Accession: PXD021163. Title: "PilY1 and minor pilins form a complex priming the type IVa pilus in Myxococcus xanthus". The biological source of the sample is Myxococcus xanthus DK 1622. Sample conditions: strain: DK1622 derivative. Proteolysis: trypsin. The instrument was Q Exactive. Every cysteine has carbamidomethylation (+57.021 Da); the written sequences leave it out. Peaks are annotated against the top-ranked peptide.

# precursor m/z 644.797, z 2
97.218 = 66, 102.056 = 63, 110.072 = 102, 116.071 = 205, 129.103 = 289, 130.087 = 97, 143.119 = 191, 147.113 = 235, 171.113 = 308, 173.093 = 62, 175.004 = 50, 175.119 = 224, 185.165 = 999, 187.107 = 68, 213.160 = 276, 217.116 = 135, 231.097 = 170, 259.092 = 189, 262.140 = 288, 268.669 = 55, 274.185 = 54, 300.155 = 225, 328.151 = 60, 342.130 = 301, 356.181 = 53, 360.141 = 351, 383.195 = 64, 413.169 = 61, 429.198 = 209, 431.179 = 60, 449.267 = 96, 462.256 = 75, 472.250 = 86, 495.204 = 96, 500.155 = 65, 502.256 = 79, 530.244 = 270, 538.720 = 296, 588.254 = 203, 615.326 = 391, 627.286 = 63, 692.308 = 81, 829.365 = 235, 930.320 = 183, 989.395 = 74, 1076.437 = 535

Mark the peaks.
147.113 -> y1 +K, 262.140 -> y2 +D, 462.256 -> y4 +SL, 692.308 -> y6 +DD, 829.365 -> y7 +H, 989.395 -> y8 +C, 495.204 -> y8^2, 1076.437 -> y9 +S, 538.720 -> y9^2, 588.254 -> y10^2 +V, 213.160 -> b2 +IV, 129.103 -> y1-18, 130.087 -> y1-17, 185.165 -> a2, 187.107 -> internal VS, 431.179 -> internal DDSL, 500.155 -> internal SCHD, 110.072 -> imm. H

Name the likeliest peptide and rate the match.
1. IVSCHDDSLDK 99%

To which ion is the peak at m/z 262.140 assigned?
Assignment for m/z 262.140: y2, i.e. the last 2 residues (DK), charge 1+.

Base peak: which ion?
The m/z 185.165 peak is a2, meaning the first 2 residues (IV), charge 1+, minus CO.